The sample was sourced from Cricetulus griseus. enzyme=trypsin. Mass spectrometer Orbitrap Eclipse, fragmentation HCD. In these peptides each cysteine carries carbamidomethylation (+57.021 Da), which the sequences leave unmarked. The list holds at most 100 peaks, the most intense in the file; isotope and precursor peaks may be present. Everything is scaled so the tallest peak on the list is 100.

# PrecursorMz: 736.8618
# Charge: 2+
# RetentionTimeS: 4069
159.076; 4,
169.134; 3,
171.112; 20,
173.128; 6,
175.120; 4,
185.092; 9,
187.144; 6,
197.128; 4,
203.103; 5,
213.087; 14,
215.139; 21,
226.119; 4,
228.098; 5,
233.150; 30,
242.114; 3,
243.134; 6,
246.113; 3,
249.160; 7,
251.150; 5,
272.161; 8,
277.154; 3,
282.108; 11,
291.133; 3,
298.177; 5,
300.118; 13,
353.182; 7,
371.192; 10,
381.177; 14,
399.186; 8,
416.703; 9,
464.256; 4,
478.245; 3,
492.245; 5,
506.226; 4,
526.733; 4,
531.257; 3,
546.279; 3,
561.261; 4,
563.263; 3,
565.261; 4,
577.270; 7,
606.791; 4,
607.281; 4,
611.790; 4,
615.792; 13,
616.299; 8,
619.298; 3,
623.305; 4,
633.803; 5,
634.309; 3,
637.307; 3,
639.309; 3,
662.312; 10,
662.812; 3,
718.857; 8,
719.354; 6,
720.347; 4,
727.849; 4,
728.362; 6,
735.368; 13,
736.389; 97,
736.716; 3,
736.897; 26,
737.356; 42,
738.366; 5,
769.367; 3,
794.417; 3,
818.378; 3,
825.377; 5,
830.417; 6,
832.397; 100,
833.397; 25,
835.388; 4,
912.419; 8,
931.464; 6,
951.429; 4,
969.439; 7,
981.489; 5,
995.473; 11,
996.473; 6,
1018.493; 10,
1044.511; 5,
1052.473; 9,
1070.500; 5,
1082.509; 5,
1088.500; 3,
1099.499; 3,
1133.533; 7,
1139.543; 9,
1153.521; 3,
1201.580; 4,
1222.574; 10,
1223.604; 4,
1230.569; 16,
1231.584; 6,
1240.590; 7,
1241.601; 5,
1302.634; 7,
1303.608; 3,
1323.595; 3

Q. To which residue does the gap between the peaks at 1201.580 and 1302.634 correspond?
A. It works out to 101.054, which fits threonine (T) (residue mass 101.048).

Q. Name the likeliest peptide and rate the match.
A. AVTGYKDPYSGTTI
Confidence: 99%

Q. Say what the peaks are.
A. 233.150 (y_2), 478.245 (y_5), 981.489 (y_9), 1201.580 (y_11), 1302.634 (y_12), 171.112 (b_2), 272.161 (b_3), 492.245 (b_5), 995.473 (b_9), 1082.509 (b_10), 1139.543 (b_11), 1240.590 (b_12), 215.139 (y_2-H2O), 623.305 (y_6-H2O), 720.347 (y_7-H2O), 835.388 (y_8-H2O), 561.261 (b_11-H2O++), 1222.574 (b_12-H2O), 611.790 (b_12-H2O++), 662.312 (b_13-H2O++), 727.849 (precursor-H2O++), 728.362 (precursor-NH3++), 506.226 (int PYSGT), 662.812 (b_13-H2O++ 13C), 996.473 (b_9 13C), 1241.601 (b_12 13C)

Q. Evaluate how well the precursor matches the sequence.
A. Theory gives m/z 736.8670; the error is then -7.1 ppm.

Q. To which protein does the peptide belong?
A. Plectin (PLEC, Q9JI55), residues 3358 to 3371 (not unique: other genes encoding it, 2).

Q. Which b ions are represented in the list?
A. b2, b3, b5, b9, b10, b11 and b12.